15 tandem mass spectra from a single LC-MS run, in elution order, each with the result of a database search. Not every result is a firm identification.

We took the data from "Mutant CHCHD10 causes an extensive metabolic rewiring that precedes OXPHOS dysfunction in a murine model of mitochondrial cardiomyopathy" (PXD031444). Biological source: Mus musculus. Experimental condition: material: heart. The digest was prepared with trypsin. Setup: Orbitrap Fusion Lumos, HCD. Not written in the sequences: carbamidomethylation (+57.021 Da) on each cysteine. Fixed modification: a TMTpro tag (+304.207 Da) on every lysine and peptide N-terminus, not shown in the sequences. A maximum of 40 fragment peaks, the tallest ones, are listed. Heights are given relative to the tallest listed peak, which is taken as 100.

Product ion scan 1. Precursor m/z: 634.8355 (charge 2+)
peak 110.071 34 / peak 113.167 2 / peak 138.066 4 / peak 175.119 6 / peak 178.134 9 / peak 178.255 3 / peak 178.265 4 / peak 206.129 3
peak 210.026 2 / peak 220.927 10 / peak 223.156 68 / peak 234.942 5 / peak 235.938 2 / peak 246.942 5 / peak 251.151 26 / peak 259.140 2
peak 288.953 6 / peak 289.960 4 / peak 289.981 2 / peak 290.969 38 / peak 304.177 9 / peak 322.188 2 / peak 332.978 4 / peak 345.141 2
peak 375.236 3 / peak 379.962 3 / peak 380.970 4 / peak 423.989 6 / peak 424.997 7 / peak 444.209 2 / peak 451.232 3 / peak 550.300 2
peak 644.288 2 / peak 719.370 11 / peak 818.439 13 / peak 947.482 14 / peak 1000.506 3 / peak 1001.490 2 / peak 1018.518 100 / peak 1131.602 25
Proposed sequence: MNSEQSIR, doubtful, 30%
Interpreted peaks: 719.37 (y6), 175.12 (y1), 375.24 (y3), 550.30 (b2)

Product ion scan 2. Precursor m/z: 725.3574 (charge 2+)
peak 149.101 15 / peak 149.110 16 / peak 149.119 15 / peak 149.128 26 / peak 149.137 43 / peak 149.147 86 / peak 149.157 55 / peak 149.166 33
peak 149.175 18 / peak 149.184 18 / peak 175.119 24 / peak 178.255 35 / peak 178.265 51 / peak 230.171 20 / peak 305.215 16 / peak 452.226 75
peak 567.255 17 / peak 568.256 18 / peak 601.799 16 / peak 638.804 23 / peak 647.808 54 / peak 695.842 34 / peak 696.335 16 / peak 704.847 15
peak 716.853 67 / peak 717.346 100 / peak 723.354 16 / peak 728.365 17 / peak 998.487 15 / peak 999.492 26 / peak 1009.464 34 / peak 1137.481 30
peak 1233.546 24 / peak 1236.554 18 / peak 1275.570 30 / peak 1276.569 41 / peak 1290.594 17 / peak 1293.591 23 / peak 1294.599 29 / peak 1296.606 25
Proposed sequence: GYSDRDGYGR, leaning, 75%
Interpreted peaks: 452.23 (y4), 175.12 (y1), 567.26 (y5), 305.22 (cleaved tag), 723.35 (y6), 998.49 (b6)

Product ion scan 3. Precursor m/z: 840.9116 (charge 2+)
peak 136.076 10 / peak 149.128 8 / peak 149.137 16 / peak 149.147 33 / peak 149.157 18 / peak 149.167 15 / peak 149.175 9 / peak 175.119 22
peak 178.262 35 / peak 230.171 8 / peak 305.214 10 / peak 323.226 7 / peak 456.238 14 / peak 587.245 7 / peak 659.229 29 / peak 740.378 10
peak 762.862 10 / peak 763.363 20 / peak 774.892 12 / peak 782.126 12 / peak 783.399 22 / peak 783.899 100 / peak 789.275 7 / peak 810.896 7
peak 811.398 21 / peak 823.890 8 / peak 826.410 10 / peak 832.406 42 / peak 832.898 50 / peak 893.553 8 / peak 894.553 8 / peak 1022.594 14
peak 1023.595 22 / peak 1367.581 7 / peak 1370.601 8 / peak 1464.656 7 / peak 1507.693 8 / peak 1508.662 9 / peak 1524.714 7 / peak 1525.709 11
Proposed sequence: no reliable match

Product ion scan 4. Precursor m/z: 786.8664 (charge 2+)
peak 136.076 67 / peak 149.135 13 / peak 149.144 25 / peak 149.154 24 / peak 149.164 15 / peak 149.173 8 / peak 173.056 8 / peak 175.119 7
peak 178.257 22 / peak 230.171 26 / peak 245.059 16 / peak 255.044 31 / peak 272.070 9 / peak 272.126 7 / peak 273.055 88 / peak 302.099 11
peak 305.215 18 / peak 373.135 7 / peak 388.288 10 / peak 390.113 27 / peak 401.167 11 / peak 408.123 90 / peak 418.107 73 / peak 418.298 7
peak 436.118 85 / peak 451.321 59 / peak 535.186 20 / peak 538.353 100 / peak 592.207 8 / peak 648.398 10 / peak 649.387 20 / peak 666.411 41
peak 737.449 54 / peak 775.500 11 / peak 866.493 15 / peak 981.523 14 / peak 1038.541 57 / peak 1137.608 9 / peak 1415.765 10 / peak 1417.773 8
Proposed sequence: unassigned

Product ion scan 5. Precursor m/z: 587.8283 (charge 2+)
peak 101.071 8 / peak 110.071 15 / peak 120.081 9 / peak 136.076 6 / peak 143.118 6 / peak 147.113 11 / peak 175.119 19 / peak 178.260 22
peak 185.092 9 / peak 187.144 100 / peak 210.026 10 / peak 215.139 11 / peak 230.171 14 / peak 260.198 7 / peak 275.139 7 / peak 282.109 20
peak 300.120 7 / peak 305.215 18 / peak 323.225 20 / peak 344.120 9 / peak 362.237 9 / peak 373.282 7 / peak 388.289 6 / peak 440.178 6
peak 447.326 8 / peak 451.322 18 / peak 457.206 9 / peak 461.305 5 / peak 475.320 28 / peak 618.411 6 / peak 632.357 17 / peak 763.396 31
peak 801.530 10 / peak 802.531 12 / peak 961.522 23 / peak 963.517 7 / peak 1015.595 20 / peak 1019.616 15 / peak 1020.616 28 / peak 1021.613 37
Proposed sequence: unknown

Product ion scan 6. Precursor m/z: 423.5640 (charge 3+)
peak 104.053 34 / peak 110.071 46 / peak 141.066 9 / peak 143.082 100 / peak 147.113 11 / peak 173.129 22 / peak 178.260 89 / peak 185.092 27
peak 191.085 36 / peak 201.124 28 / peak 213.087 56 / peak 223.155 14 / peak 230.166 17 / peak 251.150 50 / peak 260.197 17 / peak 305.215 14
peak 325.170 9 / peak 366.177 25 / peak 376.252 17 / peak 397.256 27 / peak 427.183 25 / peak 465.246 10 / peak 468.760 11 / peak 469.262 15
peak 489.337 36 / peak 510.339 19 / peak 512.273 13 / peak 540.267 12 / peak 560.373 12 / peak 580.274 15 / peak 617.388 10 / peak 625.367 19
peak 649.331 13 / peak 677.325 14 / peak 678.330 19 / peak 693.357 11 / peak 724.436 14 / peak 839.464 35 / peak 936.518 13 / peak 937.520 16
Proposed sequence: no peptide assigned

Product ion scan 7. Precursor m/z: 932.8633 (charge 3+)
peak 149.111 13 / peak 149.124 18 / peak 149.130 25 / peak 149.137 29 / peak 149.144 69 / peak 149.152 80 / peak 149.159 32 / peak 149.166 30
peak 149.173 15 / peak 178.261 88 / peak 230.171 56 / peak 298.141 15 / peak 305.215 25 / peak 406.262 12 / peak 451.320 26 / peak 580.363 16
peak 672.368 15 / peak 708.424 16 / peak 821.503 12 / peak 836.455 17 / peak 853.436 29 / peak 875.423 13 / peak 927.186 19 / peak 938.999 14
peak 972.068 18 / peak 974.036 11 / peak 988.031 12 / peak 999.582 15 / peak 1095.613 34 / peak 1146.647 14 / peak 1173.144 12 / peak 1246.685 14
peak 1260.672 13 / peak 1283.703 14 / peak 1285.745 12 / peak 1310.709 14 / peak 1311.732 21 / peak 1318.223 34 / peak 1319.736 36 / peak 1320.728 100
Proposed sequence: unassigned

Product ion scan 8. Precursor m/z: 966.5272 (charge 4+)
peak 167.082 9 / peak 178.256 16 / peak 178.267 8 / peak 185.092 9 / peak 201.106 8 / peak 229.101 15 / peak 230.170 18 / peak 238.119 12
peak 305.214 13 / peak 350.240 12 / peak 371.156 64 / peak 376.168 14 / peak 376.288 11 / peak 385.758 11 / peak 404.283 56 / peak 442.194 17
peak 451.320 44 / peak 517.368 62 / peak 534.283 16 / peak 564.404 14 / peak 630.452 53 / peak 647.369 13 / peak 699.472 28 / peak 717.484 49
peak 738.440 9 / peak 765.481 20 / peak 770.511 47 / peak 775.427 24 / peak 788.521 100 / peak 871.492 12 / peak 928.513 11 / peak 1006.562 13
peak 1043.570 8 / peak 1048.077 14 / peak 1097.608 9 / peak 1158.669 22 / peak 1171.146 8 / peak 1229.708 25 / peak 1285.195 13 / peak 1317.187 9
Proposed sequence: unassigned
Some peaks fit a peptide that may have been co-isolated: VIISAPSADAPM(ox)FVMGVNHEKYDNSLK (4+, m/z 966.27): 451.32 (y1), 517.37 (b2), 564.40 (y2), 630.45 (b3), 717.48 (b4), 765.48 (y4), 788.52 (b5), 1043.57 (y6), 1158.67 (b9), 1229.71 (b10)

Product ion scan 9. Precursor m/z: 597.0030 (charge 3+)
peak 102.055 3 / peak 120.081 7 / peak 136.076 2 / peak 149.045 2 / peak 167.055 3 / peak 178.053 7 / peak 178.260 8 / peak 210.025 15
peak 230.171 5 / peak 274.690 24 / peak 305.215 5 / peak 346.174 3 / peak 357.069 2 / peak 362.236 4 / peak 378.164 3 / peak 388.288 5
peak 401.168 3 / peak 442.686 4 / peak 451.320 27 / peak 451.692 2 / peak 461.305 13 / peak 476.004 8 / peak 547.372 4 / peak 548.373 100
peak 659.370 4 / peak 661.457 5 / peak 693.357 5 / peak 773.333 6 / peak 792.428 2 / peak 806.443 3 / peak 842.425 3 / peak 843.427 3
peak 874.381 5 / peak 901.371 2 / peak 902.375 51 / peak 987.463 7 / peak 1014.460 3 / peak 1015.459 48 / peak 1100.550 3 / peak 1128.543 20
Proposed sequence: none found

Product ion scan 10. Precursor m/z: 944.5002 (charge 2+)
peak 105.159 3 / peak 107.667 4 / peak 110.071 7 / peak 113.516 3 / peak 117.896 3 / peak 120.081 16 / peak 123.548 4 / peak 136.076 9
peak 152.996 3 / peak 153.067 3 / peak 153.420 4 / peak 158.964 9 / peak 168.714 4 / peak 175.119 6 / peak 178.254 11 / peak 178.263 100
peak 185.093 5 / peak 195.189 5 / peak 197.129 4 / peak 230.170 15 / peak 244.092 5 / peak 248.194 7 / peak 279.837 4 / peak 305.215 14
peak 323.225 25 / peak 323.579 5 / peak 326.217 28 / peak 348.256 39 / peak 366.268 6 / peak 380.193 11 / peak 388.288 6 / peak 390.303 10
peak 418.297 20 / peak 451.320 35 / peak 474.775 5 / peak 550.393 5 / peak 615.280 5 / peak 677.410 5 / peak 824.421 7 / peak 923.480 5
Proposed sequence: unidentified

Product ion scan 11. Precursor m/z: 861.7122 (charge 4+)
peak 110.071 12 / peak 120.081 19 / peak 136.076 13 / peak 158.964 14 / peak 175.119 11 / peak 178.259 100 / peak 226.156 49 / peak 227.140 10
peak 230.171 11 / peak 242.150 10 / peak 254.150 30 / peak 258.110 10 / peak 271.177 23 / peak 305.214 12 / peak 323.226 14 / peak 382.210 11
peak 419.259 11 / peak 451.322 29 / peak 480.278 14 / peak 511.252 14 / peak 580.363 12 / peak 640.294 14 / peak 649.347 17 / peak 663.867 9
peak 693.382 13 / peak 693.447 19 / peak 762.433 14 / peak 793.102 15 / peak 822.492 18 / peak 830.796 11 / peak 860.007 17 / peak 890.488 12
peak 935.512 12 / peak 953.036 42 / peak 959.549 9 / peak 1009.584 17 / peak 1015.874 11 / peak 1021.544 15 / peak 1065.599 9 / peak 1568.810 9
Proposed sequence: no reliable match

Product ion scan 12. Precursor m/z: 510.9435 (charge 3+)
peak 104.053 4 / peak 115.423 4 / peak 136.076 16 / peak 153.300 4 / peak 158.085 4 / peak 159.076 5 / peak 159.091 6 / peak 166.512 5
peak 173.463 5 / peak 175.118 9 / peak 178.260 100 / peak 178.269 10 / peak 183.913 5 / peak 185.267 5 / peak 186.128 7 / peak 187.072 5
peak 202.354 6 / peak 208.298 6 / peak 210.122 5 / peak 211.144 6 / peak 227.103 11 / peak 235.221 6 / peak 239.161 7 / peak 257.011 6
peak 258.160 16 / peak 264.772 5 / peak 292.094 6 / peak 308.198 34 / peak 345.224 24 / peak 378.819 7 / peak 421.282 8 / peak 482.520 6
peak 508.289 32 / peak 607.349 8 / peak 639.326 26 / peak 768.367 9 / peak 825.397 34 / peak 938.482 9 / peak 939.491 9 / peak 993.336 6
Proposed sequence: no confident match

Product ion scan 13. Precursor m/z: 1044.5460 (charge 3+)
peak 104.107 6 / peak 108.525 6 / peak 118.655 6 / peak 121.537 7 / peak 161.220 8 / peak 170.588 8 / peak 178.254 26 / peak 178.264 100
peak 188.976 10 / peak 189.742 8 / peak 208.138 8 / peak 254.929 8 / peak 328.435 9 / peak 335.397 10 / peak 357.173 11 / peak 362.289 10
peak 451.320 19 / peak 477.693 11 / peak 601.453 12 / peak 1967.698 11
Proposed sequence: no confident match

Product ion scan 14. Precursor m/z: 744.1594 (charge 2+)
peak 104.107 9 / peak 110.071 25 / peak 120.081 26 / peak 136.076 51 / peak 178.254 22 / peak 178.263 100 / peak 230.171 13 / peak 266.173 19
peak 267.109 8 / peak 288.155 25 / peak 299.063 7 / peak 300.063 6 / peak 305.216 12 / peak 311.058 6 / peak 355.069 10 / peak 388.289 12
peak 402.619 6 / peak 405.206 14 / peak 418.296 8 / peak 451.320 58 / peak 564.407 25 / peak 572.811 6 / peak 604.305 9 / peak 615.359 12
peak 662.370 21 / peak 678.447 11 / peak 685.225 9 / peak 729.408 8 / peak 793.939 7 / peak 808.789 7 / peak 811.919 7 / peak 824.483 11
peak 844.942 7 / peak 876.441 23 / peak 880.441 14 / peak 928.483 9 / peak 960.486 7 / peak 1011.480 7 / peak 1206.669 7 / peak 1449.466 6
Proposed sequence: unknown

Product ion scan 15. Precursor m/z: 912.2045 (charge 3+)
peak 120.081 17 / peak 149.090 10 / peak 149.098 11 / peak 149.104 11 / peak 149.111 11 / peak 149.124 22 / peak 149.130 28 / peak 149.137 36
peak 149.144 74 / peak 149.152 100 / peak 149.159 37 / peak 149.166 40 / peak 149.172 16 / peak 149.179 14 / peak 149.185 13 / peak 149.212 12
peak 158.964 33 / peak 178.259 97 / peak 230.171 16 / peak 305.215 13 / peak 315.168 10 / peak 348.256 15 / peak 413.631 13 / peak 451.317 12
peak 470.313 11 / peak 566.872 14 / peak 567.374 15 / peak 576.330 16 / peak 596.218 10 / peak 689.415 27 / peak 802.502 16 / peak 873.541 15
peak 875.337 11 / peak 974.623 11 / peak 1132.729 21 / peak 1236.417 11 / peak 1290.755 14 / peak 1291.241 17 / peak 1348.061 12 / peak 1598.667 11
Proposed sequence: AAELIANSLATAGDGLIELRK, fairly confident, 90%
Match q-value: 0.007; Order not fixed by the main ion series: A1-E3, N7-D14, G15-R20
Interpreted peaks: 689.42 (b4), 1132.73 (y7), 576.33 (b3), 802.50 (b5), 567.37 (y7^2 M+1), 873.54 (b6), 348.26 (a1), 566.87 (y7^2), 305.22 (cleaved tag), 451.32 (y1)